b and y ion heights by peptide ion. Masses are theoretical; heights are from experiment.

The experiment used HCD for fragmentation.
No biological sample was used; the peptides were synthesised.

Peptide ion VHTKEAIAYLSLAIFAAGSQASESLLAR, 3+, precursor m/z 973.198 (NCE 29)
175.119, 32 [y1]
237.135, 9 [b2]
246.156, 24 [y2]
359.240, 20 [y3]
507.274, 11 [b9++]
559.356, 28 [y5]
563.816, 12 [b10++]
607.332, 23 [b11++]
663.874, 24 [b12++]
666.357, 10 [b6]
688.399, 12 [y6]
699.393, 99 [b13++]
755.935, 47 [b14++]
775.431, 37 [y7]
779.441, 17 [b7]
829.469, 31 [b15++]
846.468, 48 [y8]
850.478, 19 [b8]
864.988, 25 [b16++]
900.506, 23 [b17++]
972.533, 16 [b19++]
1013.541, 11 [b9]
1061.559, 41 [y10]
1118.580, 100 [y11]
1126.618, 9 [y22++]
1189.617, 70 [y12]
1226.658, 31 [y24++]
1260.654, 40 [y13]
1290.705, 11 [y25++]
1397.779, 21 [b13]
1407.723, 42 [y14]
1520.807, 13 [y15]

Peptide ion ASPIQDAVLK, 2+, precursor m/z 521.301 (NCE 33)
147.113, 27 [y1]
159.076, 14 [b2]
260.197, 8 [y2]
393.740, 3 [y7++]
430.302, 5 [y4]
442.266, 100 [y8++]
485.782, 6 [y9++]
545.329, 7 [y5]
673.388, 47 [y6]
786.472, 18 [y7]
883.525, 21 [y8]

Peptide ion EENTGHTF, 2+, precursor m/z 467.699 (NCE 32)
166.086, 70 [y1]
259.092, 33 [b2]
267.134, 44 [y2]
404.193, 54 [y3]
461.214, 100 [y4]
562.262, 76 [y5]
676.305, 88 [y6]

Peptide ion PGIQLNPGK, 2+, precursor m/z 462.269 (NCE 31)
147.113, 32 [y1]
155.081, 68 [b2]
204.134, 13 [y2]
268.166, 30 [b3]
301.187, 100 [y3]
385.232, 10 [y7++]
396.224, 47 [b4]
415.230, 31 [y4]
528.314, 38 [y5]
623.351, 34 [b6]
656.373, 57 [y6]
769.457, 24 [y7]
777.425, 9 [b8]
826.478, 67 [y8]

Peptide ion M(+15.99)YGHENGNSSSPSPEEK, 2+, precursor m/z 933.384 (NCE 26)
276.155, 35 [y2]
502.251, 96 [y4]
505.186, 30 [b4]
634.229, 38 [b5]
686.336, 100 [y6]
748.272, 33 [b6]
749.824, 42 [y14++]
773.368, 33 [y7]
778.335, 100 [y15++]
1118.496, 43 [y11]
1180.432, 38 [b11]
1232.539, 47 [y12]
1361.582, 40 [y13]
1364.517, 48 [b13]

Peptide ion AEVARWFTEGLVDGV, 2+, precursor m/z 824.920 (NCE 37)
118.086, 15 [y1]
175.108, 23 [y2]
201.087, 33 [b2]
290.135, 17 [y3]
300.155, 16 [b3]
371.193, 10 [b4]
389.203, 4 [y4]
481.248, 3 [b8++]
527.294, 27 [b5]
574.280, 5 [b10++]
713.373, 11 [b6]
860.441, 21 [b7]
961.489, 15 [b8]
1090.532, 23 [b9]
1147.553, 100 [b10]
1260.637, 47 [b11]
1349.685, 2 [y12]
1359.706, 8 [b12]
1474.733, 6 [b13]